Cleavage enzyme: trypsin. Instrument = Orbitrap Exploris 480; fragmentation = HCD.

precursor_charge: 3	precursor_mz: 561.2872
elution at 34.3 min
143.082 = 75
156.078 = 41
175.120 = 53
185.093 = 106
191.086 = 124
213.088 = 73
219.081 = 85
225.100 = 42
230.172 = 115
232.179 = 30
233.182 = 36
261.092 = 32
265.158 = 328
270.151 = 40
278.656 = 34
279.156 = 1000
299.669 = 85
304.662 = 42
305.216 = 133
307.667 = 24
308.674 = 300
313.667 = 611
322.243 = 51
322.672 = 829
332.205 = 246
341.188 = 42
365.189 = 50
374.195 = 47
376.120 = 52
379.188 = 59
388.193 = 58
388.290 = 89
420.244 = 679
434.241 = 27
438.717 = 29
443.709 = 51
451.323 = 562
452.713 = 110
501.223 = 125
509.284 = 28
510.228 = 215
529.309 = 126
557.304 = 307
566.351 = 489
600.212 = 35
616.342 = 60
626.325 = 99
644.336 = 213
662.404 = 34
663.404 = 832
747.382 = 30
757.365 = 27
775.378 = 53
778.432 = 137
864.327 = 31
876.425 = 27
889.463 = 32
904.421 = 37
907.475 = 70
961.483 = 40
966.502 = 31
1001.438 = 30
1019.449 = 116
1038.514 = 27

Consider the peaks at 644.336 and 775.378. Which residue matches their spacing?
Between the peaks lies a gap of 131.042, matching methionine (M), for which the residue mass is 131.040.

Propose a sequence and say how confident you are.
[TMTpro]-DHSMEDPDK[TMTpro] 0.99

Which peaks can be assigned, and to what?
| m/z | ion |
|---|---|
| 185.093 | int. DP-CO |
| 191.086 | int. SM-CO |
| 213.088 | int. DP |
| 219.081 | int. SM |
| 225.100 | int. HS |
| 261.092 | int. ME |
| 270.151 | b2-H2O++ |
| 279.156 | b2++ |
| 305.216 | intact tag |
| 313.667 | b3-H2O++ |
| 322.672 | b3++ |
| 332.205 | y3++ |
| 376.120 | int. MED |
| 379.188 | b4-H2O++ |
| 388.193 | b4++ |
| 420.244 | b1+ |
| 443.709 | b5-H2O++ |
| 451.323 | y1+ |
| 452.713 | b5++ |
| 501.223 | b6-H2O++ |
| 510.228 | b6++ |
| 529.309 | a2+ |
| 557.304 | b2+ |
| 566.351 | y2+ |
| 616.342 | a3+ |
| 626.325 | b3-H2O+ |
| 644.336 | b3+ |
| 663.404 | y3+ |
| 747.382 | a4+ |
| 757.365 | b4-H2O+ |
| 775.378 | b4+ |
| 778.432 | y4+ |
| 876.425 | a5+ |
| 889.463 | y5-H2O+ |
| 904.421 | b5+ |
| 907.475 | y5+ |
| 1001.438 | b6-H2O+ |
| 1019.449 | b6+ |
| 1038.514 | y6+ |

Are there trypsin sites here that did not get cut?
No, none.

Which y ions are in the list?
y1, y2, y3, y4, y5 and y6.